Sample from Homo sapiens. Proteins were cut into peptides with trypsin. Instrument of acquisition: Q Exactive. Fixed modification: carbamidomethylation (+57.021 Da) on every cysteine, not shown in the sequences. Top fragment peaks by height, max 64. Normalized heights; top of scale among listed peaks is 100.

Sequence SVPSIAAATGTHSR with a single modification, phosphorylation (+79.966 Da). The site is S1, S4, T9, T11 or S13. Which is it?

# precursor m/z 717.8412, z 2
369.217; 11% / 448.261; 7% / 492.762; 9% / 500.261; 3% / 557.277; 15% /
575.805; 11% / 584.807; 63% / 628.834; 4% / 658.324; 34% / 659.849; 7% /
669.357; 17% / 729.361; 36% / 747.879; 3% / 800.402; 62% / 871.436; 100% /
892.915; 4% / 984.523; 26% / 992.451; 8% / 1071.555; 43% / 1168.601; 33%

The ion evidence from y12++ at 584.807, y11 at 1071.555 and y12 at 1168.601 matches a modified S1 and not a modification on S4. The assignment to S1 agrees with y12++ at 584.807, y8 at 800.402 and y9 at 871.436, while the assignment to T9 does not. The signal assigned to y12++ at 584.807, y8 at 800.402 and y9 at 871.436 is compatible with S1 and not with T11. The peptide is S[+79.9663]VPSIAAATGTHSR; the site is S1.

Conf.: high
Identified fragments: 492.762 (y10++), 500.261 (y4), 557.277 (y5), 575.805 (y12-H2O++), 584.807 (y12++), 658.324 (y6), 729.361 (y7), 800.402 (y8), 871.436 (y9), 984.523 (y10), 1071.555 (y11), 1168.601 (y12)